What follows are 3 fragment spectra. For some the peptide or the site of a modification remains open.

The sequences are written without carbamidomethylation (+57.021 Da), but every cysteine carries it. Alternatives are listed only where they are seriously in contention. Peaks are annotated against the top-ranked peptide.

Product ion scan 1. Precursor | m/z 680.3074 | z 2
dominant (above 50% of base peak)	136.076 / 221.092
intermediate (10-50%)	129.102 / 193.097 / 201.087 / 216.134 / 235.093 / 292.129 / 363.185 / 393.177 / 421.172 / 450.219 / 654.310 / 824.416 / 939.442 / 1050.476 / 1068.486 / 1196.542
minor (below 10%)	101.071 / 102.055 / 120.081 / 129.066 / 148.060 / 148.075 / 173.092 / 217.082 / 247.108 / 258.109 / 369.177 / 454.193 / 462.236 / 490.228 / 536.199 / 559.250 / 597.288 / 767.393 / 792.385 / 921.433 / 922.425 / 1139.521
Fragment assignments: immonium Y at 136.076 | b2 at 221.092 | y9 at 939.442 | b3 at 292.129 | y6 at 654.310 | y4 at 450.219 | int. SK at 216.134 | y8 at 824.416 | y2 at 235.093 | y12 at 1196.542 | y10 at 1068.486 | int. AE at 201.087 | y3 at 363.185 | b4 at 421.172 | a2 at 193.097 | a4 at 393.177 | y10-H2O at 1050.476 | y7 at 767.393 | y11 at 1139.521 | y5 at 597.288 | y1 at 148.060 | int. GAE at 258.109 | int. AE-CO at 173.092 | int. GA at 129.066 | y9-H2O at 921.433 | immonium F at 120.081 | immonium E at 102.055 | y2-H2O at 217.082 | b5 at 536.199 | int. GA-CO at 101.071
Possible identities:
* YGAEN(deam)GLGFSKSE, secure, 99%
Mods: deamidation on N5; Measured neutral mass: 1358.600 Da; Residues whose order the peaks leave open: none

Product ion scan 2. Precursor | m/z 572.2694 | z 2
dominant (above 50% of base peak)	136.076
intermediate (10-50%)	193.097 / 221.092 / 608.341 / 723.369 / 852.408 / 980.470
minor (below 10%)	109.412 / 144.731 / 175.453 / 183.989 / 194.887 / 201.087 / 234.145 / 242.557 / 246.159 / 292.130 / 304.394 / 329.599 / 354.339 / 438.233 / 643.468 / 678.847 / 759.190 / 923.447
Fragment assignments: immonium Y at 136.076 | b2 at 221.092 | y10 at 980.470 | y6 at 608.341 | y7 at 723.369 | y8 at 852.408 | a2 at 193.097 | y9 at 923.447 | y4 at 438.233 | int. AE at 201.087 | b3 at 292.130 | y2 at 234.145
Possible identities:
* YGAEN(deam)GLGFSK, secure, 99%
Mods: deamidation on N5; Measured neutral mass: 1142.524 Da; Residues whose order the peaks leave open: G6-L7, G8-F9, S10-K11

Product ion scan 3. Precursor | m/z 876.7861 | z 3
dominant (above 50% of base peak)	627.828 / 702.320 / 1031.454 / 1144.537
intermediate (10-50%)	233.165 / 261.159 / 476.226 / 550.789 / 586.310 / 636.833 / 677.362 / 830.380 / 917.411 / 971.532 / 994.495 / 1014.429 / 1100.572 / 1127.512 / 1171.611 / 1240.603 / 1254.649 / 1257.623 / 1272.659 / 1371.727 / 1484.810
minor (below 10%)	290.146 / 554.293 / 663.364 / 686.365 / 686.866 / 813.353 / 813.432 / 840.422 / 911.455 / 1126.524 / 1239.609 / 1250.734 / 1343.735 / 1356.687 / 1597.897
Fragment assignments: y5 at 702.320 | y8 at 1031.454 | b12-H2O 2+ at 627.828 | y9 at 1144.537 | y10 at 1257.623 | y7 at 917.411 | b13-H2O 2+ at 677.362 | b13 at 1371.727 | b12-H2O at 1254.649 | a2 at 233.165 | y9-NH3 at 1127.512 | y8-NH3 at 1014.429 | b14 at 1484.810 | b12 2+ at 636.833 | y6 at 830.380 | b12 at 1272.659 | b9 at 971.532 | y10-NH3 at 1240.603 | b11 at 1171.611 | b11 2+ at 586.310 | y3 at 476.226 | b10 at 1100.572 | b10 2+ at 550.789 | b2 at 261.159 | y2 at 290.146 | b15 at 1597.897 | a13 at 1343.735 | b6 at 686.365 | y9-H2O at 1126.524 | y11 at 1356.687 | y6-NH3 at 813.353 | y10-H2O at 1239.609
Possible identities:
* FIN(deam)GRPTAIEATVILNSQPEWDR, favoured, 75%
* other, outside chance, 25%
Measured neutral mass: 2627.336 Da

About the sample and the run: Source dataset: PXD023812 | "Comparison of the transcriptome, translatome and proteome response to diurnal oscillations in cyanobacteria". In terms of species, the sample is from Synechocystis sp. PCC 6803 substr. GT-I. The study asks why oscillating transcription under day-night cycles does not translate into oscillating protein levels in cyanobacteria. Synechocystis sp. PCC 6803 was grown in a turbidostat photobioreactor under an artificial sinusoidal day-night light regime and sampled at five diurnal time points in duplicate. The runs are the shotgun proteomics layer of a transcriptome, translatome and proteome comparison. enzyme=trypsin. Data were collected with HCD fragmentation on Q Exactive HF.